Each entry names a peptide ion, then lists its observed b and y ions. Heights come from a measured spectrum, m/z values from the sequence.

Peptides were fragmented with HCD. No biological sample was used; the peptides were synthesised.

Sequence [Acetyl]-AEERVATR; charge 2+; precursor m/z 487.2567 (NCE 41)
175.119/100 y1
243.098/23 b2
276.167/22 y2
301.690/42 y5^2
347.204/56 y3
366.212/85 y6^2
372.140/7 b3
430.733/3 y7^2
446.272/70 y4
528.241/43 b4
627.310/15 b5
698.347/20 b6
799.394/14 b7

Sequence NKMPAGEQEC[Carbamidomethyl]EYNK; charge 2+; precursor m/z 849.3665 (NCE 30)
147.113/6 y1
243.145/43 b2
261.156/6 y2
374.186/65 b3
424.219/3 y3
662.777/18 y11^2
713.292/8 y5
728.298/9 y12^2
792.345/5 y13^2
842.335/3 y6
970.393/5 y7
985.441/2 b9
1099.436/2 y8
1156.458/10 y9
1227.495/6 y10
1324.547/100 y11
1437.577/2 b12
1455.588/17 y12

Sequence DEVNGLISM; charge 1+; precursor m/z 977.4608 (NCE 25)
237.090/5 y2
245.077/11 b2
344.145/10 b3
350.174/6 y3
458.188/7 b4
515.210/32 b5
520.280/3 y5
628.294/100 b6
634.323/8 y6
733.391/5 y7
741.378/47 b7
828.410/15 b8

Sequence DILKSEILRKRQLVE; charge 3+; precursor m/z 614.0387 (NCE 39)
148.060/9 y1
229.118/32 b2
247.129/3 y2
342.202/2 b3
521.330/2 y8^2
577.872/13 y9^2
642.393/9 y10^2
644.373/3 y5
676.922/7 b11^2
685.909/92 y11^2
740.952/5 b12^2
749.957/100 y12^2
772.468/8 y6
797.494/5 b13^2
806.499/100 y13^2

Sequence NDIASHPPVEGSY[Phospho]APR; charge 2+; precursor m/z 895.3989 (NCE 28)
230.077/3 b2
272.172/3 y2
343.161/7 b3
343.209/2 y3
414.198/4 b4
501.230/5 b5
576.758/27 y10^2
638.289/29 b6
645.287/15 y11^2
688.803/6 y12^2
724.322/9 y13^2
730.292/9 y6
735.342/3 b7
780.864/21 y14^2
838.377/3 y15^2
859.335/4 y7
931.463/3 b9
958.403/5 y8
1055.456/16 y9
1060.506/3 b10
1152.509/100 y10
1289.567/4 y11
1376.599/4 y12
1447.589/3 b13
1518.626/2 b14